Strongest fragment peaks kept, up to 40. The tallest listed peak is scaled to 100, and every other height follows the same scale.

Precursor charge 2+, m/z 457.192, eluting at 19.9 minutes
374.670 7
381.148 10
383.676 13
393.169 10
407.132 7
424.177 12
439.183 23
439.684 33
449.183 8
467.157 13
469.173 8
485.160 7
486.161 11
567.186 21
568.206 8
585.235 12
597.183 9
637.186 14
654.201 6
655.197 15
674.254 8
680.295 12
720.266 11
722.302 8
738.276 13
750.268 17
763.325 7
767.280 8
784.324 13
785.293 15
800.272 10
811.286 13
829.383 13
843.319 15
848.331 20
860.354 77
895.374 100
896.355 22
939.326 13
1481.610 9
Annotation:
* 383.676 = y_7-H2O++
* 485.160 = y_4
* 597.183 = b_5
* 654.201 = b_6
* 680.295 = y_6-NH3
* 767.280 = b_7
Rank 1: ESLVDGIK with an iron(III) ion in place of three protons (+52.911 Da) (unlocalised), tentative, 40%
Observed mass: 912.369 Da

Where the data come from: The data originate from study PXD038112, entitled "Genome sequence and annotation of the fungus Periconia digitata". Origin (species): Periconia digitata. Protease used: trypsin. The mass spectrometer was timsTOF Pro.